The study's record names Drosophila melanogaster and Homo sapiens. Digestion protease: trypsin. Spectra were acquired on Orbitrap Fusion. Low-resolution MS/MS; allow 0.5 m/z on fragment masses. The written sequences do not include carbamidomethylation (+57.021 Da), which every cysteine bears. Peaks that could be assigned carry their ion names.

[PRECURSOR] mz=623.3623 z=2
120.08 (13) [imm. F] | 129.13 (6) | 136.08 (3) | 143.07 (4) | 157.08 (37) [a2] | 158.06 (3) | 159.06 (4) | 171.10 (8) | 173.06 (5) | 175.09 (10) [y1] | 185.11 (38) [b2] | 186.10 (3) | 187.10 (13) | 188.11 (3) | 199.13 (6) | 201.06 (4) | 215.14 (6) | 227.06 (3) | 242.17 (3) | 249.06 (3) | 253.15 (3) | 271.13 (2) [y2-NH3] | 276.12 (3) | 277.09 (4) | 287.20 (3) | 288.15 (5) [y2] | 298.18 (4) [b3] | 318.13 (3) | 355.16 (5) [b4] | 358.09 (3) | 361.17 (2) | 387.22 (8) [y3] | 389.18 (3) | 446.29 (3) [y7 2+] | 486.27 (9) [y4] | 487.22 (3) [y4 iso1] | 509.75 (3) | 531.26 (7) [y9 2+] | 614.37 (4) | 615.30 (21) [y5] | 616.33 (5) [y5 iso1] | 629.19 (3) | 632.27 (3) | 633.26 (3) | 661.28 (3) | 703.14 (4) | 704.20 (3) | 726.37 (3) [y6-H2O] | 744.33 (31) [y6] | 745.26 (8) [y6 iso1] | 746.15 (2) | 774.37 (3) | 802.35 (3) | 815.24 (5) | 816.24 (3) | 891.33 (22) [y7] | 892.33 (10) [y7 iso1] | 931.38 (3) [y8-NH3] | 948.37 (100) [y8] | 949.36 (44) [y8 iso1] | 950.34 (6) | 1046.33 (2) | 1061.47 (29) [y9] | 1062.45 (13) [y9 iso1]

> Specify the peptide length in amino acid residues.
11 residues long.

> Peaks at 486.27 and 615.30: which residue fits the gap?
The gap amounts to 129.03; the matching residue is glutamate (E) at residue mass 129.04.

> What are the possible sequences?
ALIGFEEVVLR
P(correct): 99%